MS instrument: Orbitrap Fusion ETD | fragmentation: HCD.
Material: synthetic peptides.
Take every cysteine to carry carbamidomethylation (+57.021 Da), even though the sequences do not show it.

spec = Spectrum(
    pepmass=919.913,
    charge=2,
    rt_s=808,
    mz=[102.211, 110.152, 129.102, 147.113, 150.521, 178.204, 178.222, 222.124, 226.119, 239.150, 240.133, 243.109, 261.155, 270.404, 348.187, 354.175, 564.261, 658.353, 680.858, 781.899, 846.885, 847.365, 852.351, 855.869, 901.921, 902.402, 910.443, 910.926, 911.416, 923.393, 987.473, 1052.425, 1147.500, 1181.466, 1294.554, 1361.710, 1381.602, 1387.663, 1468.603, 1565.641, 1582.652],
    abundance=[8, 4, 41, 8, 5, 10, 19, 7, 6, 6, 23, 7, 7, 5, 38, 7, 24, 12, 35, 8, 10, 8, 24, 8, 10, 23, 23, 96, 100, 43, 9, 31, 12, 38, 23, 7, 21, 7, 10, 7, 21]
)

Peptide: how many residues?
Number of residues: 16.

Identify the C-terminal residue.
K, that is, lysine.

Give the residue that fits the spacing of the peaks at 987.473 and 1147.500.
The interval measures 160.027 and matches cysteine (C) with carbamidomethylation, residue mass 160.031.

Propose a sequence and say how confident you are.
KQNSSIEEACQSESNK
Certainty: almost certain

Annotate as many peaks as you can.
129.102 y1-H2O
147.113 y1
239.150 b2-H2O
240.133 b2-NH3
243.109 int(QN)
261.155 y2
348.187 y3
354.175 b3-NH3
564.261 y5
658.353 b6
847.365 y15-NH3(2+)
852.351 y7
855.869 y15(2+)
910.926 p-H2O(2+)
911.416 p-NH3(2+)
923.393 y8
987.473 b9
1052.425 y9
1147.500 b10
1181.466 y10
1294.554 y11
1381.602 y12
1468.603 y13
1565.641 y14-NH3
1582.652 y14

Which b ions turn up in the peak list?
b6, b9 and b10.

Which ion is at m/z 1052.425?
m/z 1052.425 = y9; the last 9 residues (EACQSESNK), charge 1+.

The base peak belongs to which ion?
What appears at m/z 911.416 is p-NH3(2+), namely the whole peptide after loss of ammonia.

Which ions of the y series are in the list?
y1, y2, y3, y5, y7, y8, y9, y10, y11, y12, y13, y14 and y15.